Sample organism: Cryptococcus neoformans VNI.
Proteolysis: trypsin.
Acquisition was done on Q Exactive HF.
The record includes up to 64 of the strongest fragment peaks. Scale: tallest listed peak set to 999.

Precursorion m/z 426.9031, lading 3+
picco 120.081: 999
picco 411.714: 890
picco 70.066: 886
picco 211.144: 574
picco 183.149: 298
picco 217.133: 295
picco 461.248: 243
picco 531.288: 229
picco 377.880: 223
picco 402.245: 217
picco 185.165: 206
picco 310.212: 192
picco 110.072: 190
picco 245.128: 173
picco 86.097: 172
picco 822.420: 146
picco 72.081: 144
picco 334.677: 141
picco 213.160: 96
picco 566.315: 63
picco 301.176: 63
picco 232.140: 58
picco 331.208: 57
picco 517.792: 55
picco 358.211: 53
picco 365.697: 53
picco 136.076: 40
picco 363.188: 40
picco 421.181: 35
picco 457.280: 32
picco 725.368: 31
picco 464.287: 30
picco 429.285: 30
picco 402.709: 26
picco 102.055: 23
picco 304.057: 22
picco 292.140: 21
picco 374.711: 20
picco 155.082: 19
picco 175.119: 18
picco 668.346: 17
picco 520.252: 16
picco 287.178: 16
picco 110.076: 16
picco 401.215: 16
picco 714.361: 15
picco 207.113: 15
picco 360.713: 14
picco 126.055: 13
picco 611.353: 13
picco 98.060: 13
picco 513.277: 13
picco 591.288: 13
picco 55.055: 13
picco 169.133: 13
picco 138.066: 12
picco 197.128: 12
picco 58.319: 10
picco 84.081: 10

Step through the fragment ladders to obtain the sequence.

The precursor has m/z 426.9031 and charge 3+, which gives a neutral mass of 1277.687 Da.

For the y series, read from the C-terminus and start from water plus a proton (19.018):
y1 175.119: +156.101 = R
y2 232.140: +57.021 = G
y3 331.208: +99.068 = V
y4 402.245: +71.037 = A
y5 531.288: +129.043 = E
y6 668.346: +137.058 = H
y7 725.368: +57.022 = G
y8 822.420: +97.052 = P
From the last y ion to the whole peptide (MH+): 456.27 = an unread stretch

b series (read from the N-terminus; start 1.007, a proton):
b2 245.128: +244.121 = tentatively F + P, or L/I + M, order unknown
b3 358.211: +113.083 = L/I
b4 457.280: +99.069 = V
b6 611.353: +154.073 = tentatively G + P, order unknown

From these steps alone: <244.121>LVPGHEAVGR. L is written for L/I.

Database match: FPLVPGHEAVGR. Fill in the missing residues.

The gap of 244.121 is FP, calculated 244.121.
The whole peptide comes to 1277.688 Da, against 1277.687 measured.

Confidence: 99%
Fragment matches: 70.066 imm(P), 72.081 imm(V), 86.097 imm(L/I), 102.055 imm(E), 110.072 imm(H), 120.081 imm(F), 155.082 int. PG, 169.133 int. VP-CO, 175.119 y1+, 183.149 int. PL-CO, 185.165 int. LV-CO, 197.128 int. VP, 211.144 int. PL, 213.160 int. LV, 217.133 a2+, 232.140 y2+, 245.128 b2+, 292.140 int. PGH, 310.212 int. PLV, 331.208 y3+, 334.677 y6++, 358.211 b3+, 363.188 y7++, 374.711 b7++, 377.880 y11+++, 402.245 y4+, 402.709 y8-H2O++, 411.714 y8++, 421.181 int. PGHE, 429.285 a4+, 457.280 b4+, 461.248 y9++, 464.287 int. PLVPG, 513.277 y5-H2O+, 517.792 y10++, 531.288 y5+, 566.315 y11++, 591.288 int. PGHEAV, 611.353 b6+, 668.346 y6+, 725.368 y7+, 822.420 y8+